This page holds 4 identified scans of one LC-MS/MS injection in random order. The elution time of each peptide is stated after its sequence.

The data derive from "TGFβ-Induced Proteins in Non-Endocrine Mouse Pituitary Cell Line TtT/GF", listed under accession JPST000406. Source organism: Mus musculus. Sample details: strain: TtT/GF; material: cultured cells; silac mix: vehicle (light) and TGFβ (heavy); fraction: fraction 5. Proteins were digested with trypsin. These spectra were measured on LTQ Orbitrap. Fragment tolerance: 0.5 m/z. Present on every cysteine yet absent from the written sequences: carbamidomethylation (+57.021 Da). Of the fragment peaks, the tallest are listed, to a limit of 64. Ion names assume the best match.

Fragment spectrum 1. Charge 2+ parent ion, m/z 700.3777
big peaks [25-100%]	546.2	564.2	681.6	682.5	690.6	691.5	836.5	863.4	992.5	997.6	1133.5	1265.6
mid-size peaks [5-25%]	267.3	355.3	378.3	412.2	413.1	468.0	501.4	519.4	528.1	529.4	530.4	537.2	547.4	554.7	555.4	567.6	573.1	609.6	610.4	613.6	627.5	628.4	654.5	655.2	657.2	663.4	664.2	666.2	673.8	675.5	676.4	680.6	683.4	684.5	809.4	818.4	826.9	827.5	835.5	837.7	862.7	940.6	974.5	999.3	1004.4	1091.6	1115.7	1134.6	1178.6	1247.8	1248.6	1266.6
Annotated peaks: y2 = 267.3 | y5 = 564.2 | y8 = 863.4 | y9 = 992.5 | y10 = 1091.6 | y11 = 1178.6 | y12 = 1265.6 | b5 = 537.2 | b8 = 836.5 | b10 = 1004.4 | b11 = 1133.5 | y9-H2O = 974.5 | b8-H2O = 818.4 | b11-H2O = 1115.7 | y10++ or y5-H2O = 546.2 | p-H2O++ = 691.5 | b11 iso1 = 1134.6 | y12 iso1 = 1266.6
Call: K[Label:13C(6)]SSVEGLEPAENK[Label:13C(6)] - very high
RT: 34.7 min

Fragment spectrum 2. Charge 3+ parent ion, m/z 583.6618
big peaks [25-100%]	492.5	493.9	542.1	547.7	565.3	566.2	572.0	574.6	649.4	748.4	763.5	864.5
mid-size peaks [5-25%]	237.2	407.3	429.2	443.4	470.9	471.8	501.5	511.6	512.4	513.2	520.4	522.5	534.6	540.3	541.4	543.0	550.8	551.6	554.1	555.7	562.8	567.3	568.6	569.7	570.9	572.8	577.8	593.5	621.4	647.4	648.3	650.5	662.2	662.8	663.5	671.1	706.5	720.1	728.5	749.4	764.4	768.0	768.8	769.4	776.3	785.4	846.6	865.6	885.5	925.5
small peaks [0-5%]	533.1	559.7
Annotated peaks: y3 = 407.3 | y5 = 593.5 | y6 = 706.5 | y7 = 763.5 | y8 = 864.5 | y9++ = 501.5 | y10++ = 550.8 | b4 = 520.4 | b5 = 649.4 | b6 = 748.4 | b7 = 885.5 | b7++ = 443.4 | b8++ = 493.9 | b9++ = 522.5 | y8-H2O = 846.6 | y10-H2O++ = 542.1 | a5 = 621.4 | b13++ or y13-H2O++ = 728.5 | p-H2O+++ = 577.8 | b5 iso1 = 650.5 | b6 iso1 = 749.4 | y7 iso1 = 764.4 | y8 iso1 = 865.6
Call: LR[Label:13C(6)]DEEVHTGLGELLR[Label:13C(6)] - very high
RT: 66.7 min

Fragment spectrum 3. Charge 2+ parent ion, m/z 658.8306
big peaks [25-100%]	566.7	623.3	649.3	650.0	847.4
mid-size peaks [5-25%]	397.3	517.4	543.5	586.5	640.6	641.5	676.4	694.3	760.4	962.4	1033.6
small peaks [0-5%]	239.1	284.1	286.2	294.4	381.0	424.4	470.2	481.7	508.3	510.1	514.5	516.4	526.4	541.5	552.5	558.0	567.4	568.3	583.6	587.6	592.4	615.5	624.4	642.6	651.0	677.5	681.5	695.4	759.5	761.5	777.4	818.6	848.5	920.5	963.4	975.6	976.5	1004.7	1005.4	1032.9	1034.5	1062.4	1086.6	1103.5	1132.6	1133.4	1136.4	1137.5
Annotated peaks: y3 = 397.3 | y5 = 623.3 | y6 = 760.4 | y7 = 847.4 | y7++ = 424.4 | y8 = 962.4 | y8++ = 481.7 | y9 = 1033.6 | y9++ = 517.4 | y10 = 1132.6 | y10++ = 566.7 | b7 = 694.3 | b9 = 920.5 | b11 = 1136.4 | b7-H2O = 676.4 | p-H2O++ = 650.0 | y5 iso1 = 624.4 | b7-H2O iso1 = 677.5 | b7 iso1 = 695.4 | y6 iso1 = 761.5 | y7 iso1 = 848.5 | y8 iso1 = 963.4 | y9 iso1 = 1034.5 | y10 iso1 = 1133.4 | b11 iso1 = 1137.5
Call: ALVADSHPESER[Label:13C(6)] - very high
RT: 33.1 min

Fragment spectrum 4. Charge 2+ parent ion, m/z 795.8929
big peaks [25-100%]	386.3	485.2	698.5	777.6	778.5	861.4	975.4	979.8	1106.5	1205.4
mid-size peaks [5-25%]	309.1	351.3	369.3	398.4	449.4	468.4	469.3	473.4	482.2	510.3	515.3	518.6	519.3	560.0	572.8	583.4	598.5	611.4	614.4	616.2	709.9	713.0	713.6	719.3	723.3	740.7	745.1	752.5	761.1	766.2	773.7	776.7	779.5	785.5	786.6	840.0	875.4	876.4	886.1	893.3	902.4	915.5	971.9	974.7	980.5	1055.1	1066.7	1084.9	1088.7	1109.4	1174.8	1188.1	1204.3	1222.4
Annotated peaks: y4 = 482.2 | y5 = 611.4 | y6 = 698.5 | y7 = 861.4 | y8 = 975.4 | y9 = 1106.5 | y10 = 1205.4 | y12++ = 709.9 | b4 = 386.3 | b5 = 485.2 | b6 = 616.2 | b8 = 893.3 | b9 = 980.5 | b10 = 1109.4 | b11 = 1222.4 | b5-NH3 = 468.4 | b8-H2O = 875.4 | b8-NH3 = 876.4 | y3 or b4-NH3 = 369.3
Call: ATNVVMNYSEIESK[Label:13C(6)] - very high
RT: 57.7 min